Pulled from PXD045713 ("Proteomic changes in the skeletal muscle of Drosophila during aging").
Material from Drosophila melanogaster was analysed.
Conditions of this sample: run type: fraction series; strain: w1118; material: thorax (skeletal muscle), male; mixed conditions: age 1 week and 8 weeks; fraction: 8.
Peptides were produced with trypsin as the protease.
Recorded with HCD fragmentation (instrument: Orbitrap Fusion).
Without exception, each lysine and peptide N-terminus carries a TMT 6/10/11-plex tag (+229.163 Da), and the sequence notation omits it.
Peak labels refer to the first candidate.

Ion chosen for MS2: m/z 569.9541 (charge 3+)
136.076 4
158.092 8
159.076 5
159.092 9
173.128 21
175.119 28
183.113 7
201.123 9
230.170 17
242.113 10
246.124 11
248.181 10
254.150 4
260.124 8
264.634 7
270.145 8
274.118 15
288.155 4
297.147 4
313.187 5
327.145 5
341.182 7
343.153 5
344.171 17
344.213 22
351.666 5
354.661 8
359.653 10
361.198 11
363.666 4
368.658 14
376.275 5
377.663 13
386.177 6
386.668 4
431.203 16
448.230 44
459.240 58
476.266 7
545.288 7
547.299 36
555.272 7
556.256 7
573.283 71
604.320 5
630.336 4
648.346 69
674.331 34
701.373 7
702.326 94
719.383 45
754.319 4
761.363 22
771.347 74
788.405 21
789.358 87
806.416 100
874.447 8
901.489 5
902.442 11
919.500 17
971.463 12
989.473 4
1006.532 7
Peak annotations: y1 = 175.119; y2 = 361.198; y3 = 448.230; y4 = 547.299; y5 = 648.346; y6 = 719.383; y7 = 806.416; y8 = 919.500; y9 = 1006.532; b1 = 344.213; b2 = 459.240; b3 = 573.283; b4 = 702.326; b5 = 789.358; b6 = 902.442; b7 = 989.473; y1-NH3 = 158.092; y2-NH3 = 344.171; y3-NH3 = 431.203; y5-H2O = 630.336; y6-H2O = 701.373; y7-H2O = 788.405; y8-H2O = 901.489; b3-H2O = 555.272; b3-NH3 = 556.256; b5-H2O = 771.347; b7-H2O = 971.463; a3 = 545.288; a4 = 674.331; a5 = 761.363; a6 = 874.447; int(SA) = 159.076; int(SL-CO) = 173.128; int(SL-H2O) = 183.113; int(SL) = 201.123; int(SAT-H2O) = 242.113; int(SW-CO) = 246.124; int(SAT) = 260.124; int(SLS-H2O) = 270.145; int(SW) = 274.118; int(SLS) = 288.155; imm. W = 159.092; cleaved tag = 230.170
Leading candidate: NDNESLSATVSWR - 99%
Chemical formula: C69[13C]4H115N20[15N]O26
From protein: Eukaryotic initiation factor 4B (eIF4B, Q7PLL3)
Position in protein: 361-373
Observed mass: 1706.840 Da
Order taken from the database: none